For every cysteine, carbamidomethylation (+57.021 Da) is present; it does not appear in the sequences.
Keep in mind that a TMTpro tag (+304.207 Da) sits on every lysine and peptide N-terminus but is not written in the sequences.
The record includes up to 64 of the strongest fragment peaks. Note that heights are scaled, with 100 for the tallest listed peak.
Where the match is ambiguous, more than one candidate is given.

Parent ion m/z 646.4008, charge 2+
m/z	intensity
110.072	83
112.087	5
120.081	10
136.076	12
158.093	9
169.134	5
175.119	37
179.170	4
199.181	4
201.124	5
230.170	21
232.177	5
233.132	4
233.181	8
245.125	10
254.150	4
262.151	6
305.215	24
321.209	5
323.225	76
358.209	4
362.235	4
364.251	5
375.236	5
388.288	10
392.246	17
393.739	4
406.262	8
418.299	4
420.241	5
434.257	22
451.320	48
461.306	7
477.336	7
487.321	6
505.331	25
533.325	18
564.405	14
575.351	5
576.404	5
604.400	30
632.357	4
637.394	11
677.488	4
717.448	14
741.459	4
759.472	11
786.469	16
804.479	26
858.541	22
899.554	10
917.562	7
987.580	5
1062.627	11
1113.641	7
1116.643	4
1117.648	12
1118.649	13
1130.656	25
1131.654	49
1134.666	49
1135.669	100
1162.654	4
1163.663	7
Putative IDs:
1. EVIASIISR (99%)
PTMs: only the fixed ones; Error: +3.0 ppm; Share of listed intensity explained: 30%; Bond coverage: 7 of 8
Peak assignments:
175.119 → y1
262.151 → y2
375.236 → y3
575.351 → y5
759.472 → y7
858.541 → y8
434.257 → b1
533.325 → b2
717.448 → b4
804.479 → b5
917.562 → b6
158.093 → y1-17
245.125 → y2-17
358.209 → y3-17
741.459 → y7-18
786.469 → b5-18
899.554 → b6-18
406.262 → a1
505.331 → a2
637.394 → prec-18^2+
112.087 → imm(R-17)
305.215 → tag ion

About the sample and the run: Sample details: organism: Homo sapiens; influenza A virus; strain: A549; material: cells; fraction: F14. Enzyme: trypsin. The peptide ions were fragmented by HCD.